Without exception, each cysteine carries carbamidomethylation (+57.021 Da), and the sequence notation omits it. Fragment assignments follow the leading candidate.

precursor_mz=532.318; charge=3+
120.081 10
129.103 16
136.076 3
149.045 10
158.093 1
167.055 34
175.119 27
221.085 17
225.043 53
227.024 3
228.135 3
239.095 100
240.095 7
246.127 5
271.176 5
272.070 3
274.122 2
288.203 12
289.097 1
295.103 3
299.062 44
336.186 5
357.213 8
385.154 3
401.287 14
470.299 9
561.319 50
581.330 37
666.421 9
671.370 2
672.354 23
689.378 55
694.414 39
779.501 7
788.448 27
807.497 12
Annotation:
175.12: y1
288.20: y2
401.29: y3
561.32: y4
689.38: y5
788.45: y6
581.33: b5
694.41: b6
807.50: b7
158.09: y1-NH3
271.18: y2-NH3
672.35: y5-NH3
666.42: a6
779.50: a7
228.14: internal-VQ
246.13: internal-CL-CO
274.12: internal-CL
289.10: internal-QC
357.21: internal-LKD
470.30: internal-LLKD
Suggested sequence: [Gln->pyro-Glu]-QLLKDLIVQCLLR [99%]
Modifications: cyclisation to pyroglutamate on the N-terminus | Matched intensity: 53% | Cleavages seen: 8 of 12 | Observed mass: 1593.932 Da | Residues the ladder does not order: Q1-D5

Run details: The sample is from Arabidopsis thaliana. Peptides were generated by digestion with trypsin. Note that the instrument was Q Exactive.